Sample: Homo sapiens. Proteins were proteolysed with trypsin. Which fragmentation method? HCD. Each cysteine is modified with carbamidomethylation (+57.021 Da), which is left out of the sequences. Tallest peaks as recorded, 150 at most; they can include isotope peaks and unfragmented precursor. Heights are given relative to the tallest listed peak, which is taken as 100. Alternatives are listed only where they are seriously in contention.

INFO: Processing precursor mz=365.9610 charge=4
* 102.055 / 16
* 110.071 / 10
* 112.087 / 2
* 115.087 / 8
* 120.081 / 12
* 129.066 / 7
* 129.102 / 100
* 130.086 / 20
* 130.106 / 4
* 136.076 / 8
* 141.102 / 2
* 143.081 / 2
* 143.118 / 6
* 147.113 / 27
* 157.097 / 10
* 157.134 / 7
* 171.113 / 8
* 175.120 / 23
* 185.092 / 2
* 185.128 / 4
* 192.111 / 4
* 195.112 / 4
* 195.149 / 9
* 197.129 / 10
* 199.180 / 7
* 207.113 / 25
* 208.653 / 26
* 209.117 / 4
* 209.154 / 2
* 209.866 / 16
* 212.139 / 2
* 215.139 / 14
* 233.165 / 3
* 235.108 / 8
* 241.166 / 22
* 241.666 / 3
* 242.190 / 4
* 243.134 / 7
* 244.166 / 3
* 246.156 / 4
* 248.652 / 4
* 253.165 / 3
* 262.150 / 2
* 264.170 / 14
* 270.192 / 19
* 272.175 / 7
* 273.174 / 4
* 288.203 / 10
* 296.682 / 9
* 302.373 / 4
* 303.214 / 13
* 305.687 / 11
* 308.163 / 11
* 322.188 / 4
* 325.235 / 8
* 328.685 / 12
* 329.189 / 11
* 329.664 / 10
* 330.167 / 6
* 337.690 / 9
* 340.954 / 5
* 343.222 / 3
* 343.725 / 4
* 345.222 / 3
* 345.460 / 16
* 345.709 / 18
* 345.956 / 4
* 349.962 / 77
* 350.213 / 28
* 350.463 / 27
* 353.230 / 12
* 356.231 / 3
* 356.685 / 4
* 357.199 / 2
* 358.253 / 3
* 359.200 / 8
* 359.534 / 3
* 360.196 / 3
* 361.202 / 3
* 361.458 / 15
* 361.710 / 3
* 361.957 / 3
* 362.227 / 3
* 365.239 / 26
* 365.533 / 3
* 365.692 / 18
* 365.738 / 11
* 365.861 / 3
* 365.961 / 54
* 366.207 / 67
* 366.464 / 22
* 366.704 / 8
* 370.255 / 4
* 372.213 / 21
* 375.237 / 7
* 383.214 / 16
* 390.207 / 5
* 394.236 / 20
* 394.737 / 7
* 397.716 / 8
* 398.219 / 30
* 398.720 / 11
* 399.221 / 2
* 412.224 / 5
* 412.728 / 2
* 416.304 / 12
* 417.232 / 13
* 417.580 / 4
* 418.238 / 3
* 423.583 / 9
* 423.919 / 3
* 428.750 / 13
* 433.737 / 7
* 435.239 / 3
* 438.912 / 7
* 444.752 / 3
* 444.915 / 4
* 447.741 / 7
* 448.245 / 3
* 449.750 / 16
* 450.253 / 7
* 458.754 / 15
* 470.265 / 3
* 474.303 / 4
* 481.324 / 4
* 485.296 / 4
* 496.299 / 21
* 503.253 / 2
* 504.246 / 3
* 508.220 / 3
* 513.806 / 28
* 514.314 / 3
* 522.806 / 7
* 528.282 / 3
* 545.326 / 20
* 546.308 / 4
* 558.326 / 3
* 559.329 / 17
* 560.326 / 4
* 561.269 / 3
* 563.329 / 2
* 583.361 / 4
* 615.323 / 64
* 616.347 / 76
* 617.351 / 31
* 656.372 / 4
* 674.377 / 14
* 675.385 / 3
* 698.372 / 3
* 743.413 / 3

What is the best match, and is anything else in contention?
1. RLM[Oxidation]KELEEIRK [near certain]

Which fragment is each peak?
147.113 = y1; 303.214 = y2; 416.304 = y3; 208.653 = y3^2; 273.174 = y4^2; 394.236 = y6^2; 522.806 = y8^2; 270.192 = b2; 417.232 = b3; 209.117 = b3^2; 545.326 = b4; 674.377 = b5; 337.690 = b5^2; 458.754 = b7^2; 438.912 = b10^3; 129.102 = y1-H2O; 130.086 = y1-NH3; 264.170 = y4-H2O^2; 656.372 = y5-H2O; 513.806 = y8-H2O^2; 253.165 = b2-NH3; 353.230 = b3-CH4SO; 481.324 = b4-CH4SO; 328.685 = b5-H2O^2; 449.750 = b7-H2O^2; 349.962 = prec-CH4SO^4; 361.458 = prec-H2O^4; 361.710 = prec-NH3^4; 365.961 = prec^4; 528.282 = int EEIR; 102.055 = immonium E; 112.087 = immonium R-NH3; 130.106 = y1-H2O M+1; 209.154 = y3^2 M+1; 350.213 = prec-CH4SO^4 M+1; 350.463 = prec-CH4SO^4 M+2; 361.957 = prec-NH3^4 M+1; 394.737 = y6^2 M+1; 418.238 = b3 M+1; 450.253 = b7-H2O^2 M+1; 675.385 = b5 M+1

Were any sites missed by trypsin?
Number missed: 3, directly after R1, K4 and R10.

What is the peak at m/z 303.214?
m/z 303.214 corresponds to y2, i.e. the last 2 residues (RK), charge 1+.

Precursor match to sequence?
Computed m/z 365.9618, giving -2.2 ppm error.